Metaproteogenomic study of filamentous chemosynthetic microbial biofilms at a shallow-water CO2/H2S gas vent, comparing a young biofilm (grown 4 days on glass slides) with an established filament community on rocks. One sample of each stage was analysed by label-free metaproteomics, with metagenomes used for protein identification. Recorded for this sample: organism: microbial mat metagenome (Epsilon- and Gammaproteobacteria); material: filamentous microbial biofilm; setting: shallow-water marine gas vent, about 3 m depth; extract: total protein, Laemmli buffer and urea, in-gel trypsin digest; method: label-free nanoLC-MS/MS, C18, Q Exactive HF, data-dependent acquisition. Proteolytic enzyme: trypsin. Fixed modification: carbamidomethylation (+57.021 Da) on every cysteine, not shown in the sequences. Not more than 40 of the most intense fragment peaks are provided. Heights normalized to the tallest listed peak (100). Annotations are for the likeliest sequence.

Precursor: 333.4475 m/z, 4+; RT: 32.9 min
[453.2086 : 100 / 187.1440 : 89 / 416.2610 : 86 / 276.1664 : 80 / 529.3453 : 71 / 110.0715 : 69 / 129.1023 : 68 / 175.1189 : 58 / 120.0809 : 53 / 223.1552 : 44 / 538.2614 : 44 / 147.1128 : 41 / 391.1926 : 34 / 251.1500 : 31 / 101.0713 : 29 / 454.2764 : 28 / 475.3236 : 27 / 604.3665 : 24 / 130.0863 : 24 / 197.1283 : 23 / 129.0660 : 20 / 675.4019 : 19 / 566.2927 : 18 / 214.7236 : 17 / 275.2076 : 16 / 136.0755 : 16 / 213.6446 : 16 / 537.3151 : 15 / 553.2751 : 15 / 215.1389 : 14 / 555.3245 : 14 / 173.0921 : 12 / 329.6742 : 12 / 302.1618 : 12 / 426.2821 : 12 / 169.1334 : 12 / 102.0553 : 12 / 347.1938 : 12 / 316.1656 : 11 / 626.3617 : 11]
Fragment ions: nothing assigned
Putative peptide: no confident match